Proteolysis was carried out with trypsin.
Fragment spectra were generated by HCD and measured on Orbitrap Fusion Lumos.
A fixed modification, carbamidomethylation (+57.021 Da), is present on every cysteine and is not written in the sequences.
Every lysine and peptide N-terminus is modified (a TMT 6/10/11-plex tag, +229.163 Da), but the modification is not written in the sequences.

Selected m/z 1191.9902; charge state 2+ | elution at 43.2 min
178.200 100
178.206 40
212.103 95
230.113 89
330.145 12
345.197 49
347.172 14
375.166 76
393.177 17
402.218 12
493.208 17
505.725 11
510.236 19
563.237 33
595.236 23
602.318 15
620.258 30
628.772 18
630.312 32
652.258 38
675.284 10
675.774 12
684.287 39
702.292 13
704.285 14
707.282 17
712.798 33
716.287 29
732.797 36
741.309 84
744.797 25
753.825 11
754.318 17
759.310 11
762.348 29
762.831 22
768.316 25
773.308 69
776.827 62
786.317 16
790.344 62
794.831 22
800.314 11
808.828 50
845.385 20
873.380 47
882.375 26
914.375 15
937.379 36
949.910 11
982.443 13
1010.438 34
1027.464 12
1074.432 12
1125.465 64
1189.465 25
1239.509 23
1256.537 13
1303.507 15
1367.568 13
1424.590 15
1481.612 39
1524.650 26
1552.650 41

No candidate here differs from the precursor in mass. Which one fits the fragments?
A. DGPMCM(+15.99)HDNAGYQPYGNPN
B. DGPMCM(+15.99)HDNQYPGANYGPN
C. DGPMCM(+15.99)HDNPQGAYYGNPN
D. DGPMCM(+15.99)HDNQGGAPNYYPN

Select D (DGPMCM(+15.99)HDNQGGAPNYYPN). For the b and y ions, the match counts are 11 for A, 11 for B, 10 for C and 16 for D.

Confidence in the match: 99%
Matched peaks:
212.103 y2-H2O
230.113 y2
345.197 b1
375.166 y3-H2O
393.177 y3
402.218 b2
602.318 a4
630.312 b4
652.258 b9++
707.282 b10-H2O++
716.287 b10++
744.797 b11++
762.348 a5
773.308 b12++
790.344 b5
800.314 b13-NH3++
808.828 b13++
873.380 b6-CH4SO
914.375 b15++
937.379 b6
1010.438 b7-CH4SO
1074.432 b7
1125.465 b8-CH4SO
1189.465 b8
1239.509 b9-CH4SO
1303.507 b9
1367.568 b10-CH4SO
1424.590 b11-CH4SO
1481.612 b12-CH4SO
1552.650 b13-CH4SO